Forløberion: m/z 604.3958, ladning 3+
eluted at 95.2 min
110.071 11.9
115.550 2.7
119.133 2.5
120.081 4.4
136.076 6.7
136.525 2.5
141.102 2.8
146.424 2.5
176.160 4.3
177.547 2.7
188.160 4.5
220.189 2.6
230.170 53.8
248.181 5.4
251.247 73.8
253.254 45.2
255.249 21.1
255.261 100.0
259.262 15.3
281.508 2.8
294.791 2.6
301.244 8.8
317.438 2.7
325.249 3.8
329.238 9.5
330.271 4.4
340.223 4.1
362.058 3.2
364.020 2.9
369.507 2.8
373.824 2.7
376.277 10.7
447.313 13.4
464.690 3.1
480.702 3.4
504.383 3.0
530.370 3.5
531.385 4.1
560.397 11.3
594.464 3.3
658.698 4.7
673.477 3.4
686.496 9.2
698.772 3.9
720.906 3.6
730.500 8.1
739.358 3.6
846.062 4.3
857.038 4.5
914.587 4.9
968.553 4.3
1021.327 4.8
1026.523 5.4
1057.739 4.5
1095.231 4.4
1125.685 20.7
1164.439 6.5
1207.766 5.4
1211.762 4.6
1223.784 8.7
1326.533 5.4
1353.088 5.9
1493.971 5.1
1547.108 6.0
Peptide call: [TMT6plex]-VK[TMT6plex]PGGPSGLLAK[TMT6plex] [0.99]
Modified residues: a TMT 6/10/11-plex tag on the N-terminus, a TMT 6/10/11-plex tag on K2 and a TMT 6/10/11-plex tag on K12 | Chemical formula: C75[13C]12H150N17[15N]3O20 | Theoretical neutral mass: 1810.1649 Da | Explained intensity: 25% | Source protein: cAMP-regulated phosphoprotein 19 (MGAL_10B003371, A0A8B6DBX6) | Peptide ends: one end was not made by the enzyme
Labelled peaks: {"intact tag": 230.170, "a1+": 301.244, "b1+": 329.238, "y1+": 376.277, "y2+": 447.313, "y3+": 560.397, "y4+": 673.477, "b2+": 686.496, "y5+": 730.500, "y7+": 914.587, "y10+": 1125.685}

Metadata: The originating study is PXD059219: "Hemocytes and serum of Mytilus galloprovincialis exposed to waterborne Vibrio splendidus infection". Sample: Mytilus galloprovincialis. Digestion: trypsin. The measurements were made on LTQ Orbitrap Elite.